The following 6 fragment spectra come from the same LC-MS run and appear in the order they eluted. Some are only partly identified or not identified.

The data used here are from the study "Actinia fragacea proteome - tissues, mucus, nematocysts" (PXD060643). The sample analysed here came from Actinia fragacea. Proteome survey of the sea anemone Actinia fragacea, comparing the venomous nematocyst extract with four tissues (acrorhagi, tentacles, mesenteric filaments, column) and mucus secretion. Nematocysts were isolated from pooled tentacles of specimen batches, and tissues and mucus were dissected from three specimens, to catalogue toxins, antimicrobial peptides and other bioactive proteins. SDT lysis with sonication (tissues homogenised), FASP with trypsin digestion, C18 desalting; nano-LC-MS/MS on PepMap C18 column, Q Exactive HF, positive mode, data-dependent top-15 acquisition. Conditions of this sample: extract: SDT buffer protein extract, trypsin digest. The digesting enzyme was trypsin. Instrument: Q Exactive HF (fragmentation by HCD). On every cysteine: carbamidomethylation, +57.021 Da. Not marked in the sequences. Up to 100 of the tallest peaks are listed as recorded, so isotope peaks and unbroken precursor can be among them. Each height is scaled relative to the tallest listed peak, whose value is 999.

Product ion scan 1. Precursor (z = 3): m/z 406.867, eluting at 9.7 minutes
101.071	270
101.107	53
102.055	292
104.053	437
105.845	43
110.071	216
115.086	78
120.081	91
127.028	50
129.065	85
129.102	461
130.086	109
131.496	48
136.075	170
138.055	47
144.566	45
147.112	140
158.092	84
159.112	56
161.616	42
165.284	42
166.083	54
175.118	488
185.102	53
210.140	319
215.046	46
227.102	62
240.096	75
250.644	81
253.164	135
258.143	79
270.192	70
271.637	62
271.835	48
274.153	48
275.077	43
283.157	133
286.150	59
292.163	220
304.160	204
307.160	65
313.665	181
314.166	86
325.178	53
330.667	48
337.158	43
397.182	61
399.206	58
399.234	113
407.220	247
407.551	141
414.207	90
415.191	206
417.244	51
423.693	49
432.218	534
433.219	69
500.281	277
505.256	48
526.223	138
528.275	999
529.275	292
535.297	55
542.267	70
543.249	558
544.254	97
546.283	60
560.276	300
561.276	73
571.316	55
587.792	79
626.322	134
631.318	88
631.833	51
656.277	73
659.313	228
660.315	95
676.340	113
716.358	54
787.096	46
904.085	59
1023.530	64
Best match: LREEMQQER
P(correct): 99%
Mods: none | Theoretical neutral mass: 1217.5823 Da | Intensity explained: 55% | Backbone bonds with an ion: 7 of 8 | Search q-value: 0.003
Fragment matches: imm(Q) (101.071) | imm(E) (102.055) | imm(M) (104.053) | y1-NH3 (158.092) | y1 (175.118) | b2-NH3 (253.164) | b2 (270.192) | y4-H2O++ (271.637) | y2-H2O (286.150) | y2 (304.160) | y5-H2O++ (337.158) | b3 (399.234) | y3-H2O (414.207) | y3-NH3 (415.191) | y3 (432.218) | y3 13C (433.219) | a4 (500.281) | b4 (528.275) | b4 13C (529.275) | y4-H2O (542.267) | y4-NH3 (543.249) | y4-NH3 13C (544.254) | y4 (560.276) | y4 13C (561.276) | a5 (631.318) | b5 (659.313) | b5 13C (660.315)

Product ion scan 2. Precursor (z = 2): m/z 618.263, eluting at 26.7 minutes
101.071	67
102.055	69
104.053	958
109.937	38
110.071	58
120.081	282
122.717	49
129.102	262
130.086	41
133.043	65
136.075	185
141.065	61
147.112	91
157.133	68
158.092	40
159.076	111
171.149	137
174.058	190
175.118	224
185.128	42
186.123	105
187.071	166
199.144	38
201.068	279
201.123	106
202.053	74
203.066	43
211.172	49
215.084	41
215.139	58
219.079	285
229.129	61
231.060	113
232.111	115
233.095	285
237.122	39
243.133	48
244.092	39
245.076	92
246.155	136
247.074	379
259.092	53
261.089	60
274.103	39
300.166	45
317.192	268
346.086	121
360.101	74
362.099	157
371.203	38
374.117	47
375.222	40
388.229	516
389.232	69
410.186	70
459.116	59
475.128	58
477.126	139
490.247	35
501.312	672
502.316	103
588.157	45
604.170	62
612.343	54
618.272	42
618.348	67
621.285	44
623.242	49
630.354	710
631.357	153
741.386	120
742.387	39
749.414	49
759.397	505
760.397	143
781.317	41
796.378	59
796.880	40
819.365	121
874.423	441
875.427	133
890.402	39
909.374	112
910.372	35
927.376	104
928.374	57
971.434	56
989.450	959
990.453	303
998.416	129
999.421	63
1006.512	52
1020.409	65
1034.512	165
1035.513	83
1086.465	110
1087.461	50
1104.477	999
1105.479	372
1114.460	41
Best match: MDDDEELAAAR
P(correct): 99%
Mods: none | Theoretical neutral mass: 1234.5136 Da | Intensity explained: 68% | Backbone bonds with an ion: 10 of 10 | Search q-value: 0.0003
Fragment matches: imm(E) (102.055) | imm(M) (104.053) | LA-CO internal (157.133) | y1-NH3 (158.092) | y1 (175.118) | LA internal (185.128) | DD-CO internal (203.066) | EL-CO internal (215.139) | a2 (219.079) | y2-NH3 (229.129) | DD internal (231.060) | EL internal (243.133) | DE internal (245.076) | y2 (246.155) | b2 (247.074) | EE internal (259.092) | y3-NH3 (300.166) | y3 (317.192) | DDD internal (346.086) | DDE internal (360.101) | b3 (362.099) | y4-NH3 (371.203) | DEE internal (374.117) | y4 (388.229) | y4 13C (389.232) | b4-H2O (459.116) | DDDE internal (475.128) | b4 (477.126) | y5 (501.312) | y5 13C (502.316) | b5-H2O (588.157) | y6-H2O (612.343) | y6 (630.354) | y6 13C (631.357) | y7-H2O (741.386) | y7-H2O 13C (742.387) | y7 (759.397) | y7 13C (760.397) | y8 (874.423) | y8 13C (875.427) | y9-H2O (971.434) | y9 (989.450) | y9 13C (990.453) | y10-H2O (1086.465) | y10-H2O 13C (1087.461) | y10 (1104.477) | y10 13C (1105.479)

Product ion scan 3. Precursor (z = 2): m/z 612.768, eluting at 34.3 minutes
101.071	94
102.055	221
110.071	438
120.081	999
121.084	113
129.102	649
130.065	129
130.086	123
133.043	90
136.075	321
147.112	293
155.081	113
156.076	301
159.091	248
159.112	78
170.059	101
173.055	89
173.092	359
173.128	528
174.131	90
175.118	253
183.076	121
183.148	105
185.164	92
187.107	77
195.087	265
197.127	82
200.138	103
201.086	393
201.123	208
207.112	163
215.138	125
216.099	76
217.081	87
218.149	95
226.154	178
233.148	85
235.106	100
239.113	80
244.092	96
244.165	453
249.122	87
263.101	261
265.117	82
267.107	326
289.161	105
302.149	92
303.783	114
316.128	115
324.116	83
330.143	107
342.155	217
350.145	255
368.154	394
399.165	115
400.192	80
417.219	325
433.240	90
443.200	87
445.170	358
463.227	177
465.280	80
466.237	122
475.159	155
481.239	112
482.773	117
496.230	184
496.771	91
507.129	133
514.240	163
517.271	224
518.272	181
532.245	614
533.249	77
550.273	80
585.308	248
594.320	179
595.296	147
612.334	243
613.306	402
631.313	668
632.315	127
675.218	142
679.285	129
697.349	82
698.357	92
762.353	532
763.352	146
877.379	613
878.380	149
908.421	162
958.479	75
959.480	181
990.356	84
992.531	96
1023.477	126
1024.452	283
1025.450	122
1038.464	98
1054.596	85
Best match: EAFN(deam)MVDQNR
P(correct): 99%
Mods: deamidation on N4 | Theoretical neutral mass: 1223.5241 Da | Intensity explained: 36% | Backbone bonds with an ion: 8 of 9 | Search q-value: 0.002
Fragment matches: imm(Q) (101.071) | a1 (102.055) | imm(F) (120.081) | imm(F) 13C (121.084) | a2 (173.092) | y1 (175.118) | b2-H2O (183.076) | b2 (201.086) | y2 (289.161) | b3-H2O (330.143) | y3-NH3 (400.192) | y3 (417.219) | b4-H2O (445.170) | y4-H2O (514.240) | y4 (532.245) | y4 13C (533.249) | y5 (631.313) | y5 13C (632.315) | y6 (762.353) | y6 13C (763.352) | y7 (877.379) | y7 13C (878.380) | y8 (1024.452) | y8 13C (1025.450)

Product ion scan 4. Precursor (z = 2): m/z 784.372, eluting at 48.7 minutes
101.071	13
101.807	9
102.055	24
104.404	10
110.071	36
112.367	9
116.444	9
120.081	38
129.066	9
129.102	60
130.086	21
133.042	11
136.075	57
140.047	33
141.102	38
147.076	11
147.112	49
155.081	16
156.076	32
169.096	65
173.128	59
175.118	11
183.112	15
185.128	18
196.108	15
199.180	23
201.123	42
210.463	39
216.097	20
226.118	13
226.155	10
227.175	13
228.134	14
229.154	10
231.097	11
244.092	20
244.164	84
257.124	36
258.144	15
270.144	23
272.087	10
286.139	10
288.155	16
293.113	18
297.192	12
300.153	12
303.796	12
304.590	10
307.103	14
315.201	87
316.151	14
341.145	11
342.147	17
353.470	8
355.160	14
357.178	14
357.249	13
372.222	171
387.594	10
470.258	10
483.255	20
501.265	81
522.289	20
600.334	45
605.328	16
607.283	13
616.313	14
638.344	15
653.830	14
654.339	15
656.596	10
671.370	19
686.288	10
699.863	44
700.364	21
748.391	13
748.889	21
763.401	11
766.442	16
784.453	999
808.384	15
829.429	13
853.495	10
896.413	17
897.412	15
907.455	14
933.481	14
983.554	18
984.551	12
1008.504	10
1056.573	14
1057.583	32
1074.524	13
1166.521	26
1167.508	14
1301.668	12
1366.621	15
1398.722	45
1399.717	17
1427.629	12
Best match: SLSLDQCQDYLPK as its M+1 isotope
P(correct): 90%
Mods: only the fixed ones | Theoretical neutral mass: 1565.7396 Da | Intensity explained: 16% | Backbone bonds with an ion: 7 of 12 | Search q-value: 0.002
Fragment matches: imm(Q) (101.071) | y1-H2O (129.102) | y1-NH3 (130.086) | imm(C(cam)) (133.042) | imm(Y) (136.075) | y1 (147.112) | a2 (173.128) | b2-H2O (183.112) | b2 (201.123) | y2-H2O (226.155) | y2 (244.164) | b3-H2O (270.144) | b3 (288.155) | y3 (357.249) | y6 (763.401) | y9 (1166.521) | y11 (1366.621)

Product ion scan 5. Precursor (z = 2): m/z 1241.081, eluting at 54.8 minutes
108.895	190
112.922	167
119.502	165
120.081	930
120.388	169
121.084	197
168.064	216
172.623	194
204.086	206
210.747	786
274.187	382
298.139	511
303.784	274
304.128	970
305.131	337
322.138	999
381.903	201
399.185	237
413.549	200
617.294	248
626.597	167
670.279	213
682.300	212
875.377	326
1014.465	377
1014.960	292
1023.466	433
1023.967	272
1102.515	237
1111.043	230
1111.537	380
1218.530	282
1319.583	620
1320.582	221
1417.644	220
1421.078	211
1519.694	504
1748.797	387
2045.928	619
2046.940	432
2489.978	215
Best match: SSFIPAETQTVTDQ(deam)VEEGGNDVR as its M+1 isotope
P(correct): 85%
Mods: deamidation on Q14 | Theoretical neutral mass: 2479.1351 Da | Intensity explained: 66% | Backbone bonds with an ion: 9 of 22
Fragment matches: imm(F) (120.081) | imm(F) 13C (121.084) | y2 (274.187) | PAE internal (298.139) | b3-H2O (304.128) | b3-H2O 13C (305.131) | b3 (322.138) | PAET internal (399.185) | y6 (617.294) | y8 (875.377) | y19-H2O++ (1014.465) | y19-H2O++ 13C (1014.960) | y19++ (1023.466) | y19++ 13C (1023.967) | y11 (1218.530) | y12 (1319.583) | y12 13C (1320.582) | y14 (1519.694) | y16 (1748.797) | y19 (2045.928) | y19 13C (2046.940)

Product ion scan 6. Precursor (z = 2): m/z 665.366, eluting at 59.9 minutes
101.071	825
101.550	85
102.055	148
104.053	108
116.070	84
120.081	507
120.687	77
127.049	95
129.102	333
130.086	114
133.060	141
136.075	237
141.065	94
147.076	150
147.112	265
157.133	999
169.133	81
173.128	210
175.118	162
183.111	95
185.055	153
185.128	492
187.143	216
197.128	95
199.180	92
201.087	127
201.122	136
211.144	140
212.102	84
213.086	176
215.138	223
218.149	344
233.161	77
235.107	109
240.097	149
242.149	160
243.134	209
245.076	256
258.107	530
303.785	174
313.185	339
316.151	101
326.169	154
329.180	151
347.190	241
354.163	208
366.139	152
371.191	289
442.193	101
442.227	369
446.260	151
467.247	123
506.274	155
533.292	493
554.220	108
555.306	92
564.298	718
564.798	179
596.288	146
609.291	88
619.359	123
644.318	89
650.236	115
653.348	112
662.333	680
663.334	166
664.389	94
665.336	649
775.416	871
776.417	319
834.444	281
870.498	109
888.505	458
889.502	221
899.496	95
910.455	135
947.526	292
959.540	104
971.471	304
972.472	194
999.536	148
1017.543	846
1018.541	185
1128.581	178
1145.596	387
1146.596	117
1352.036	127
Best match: unassigned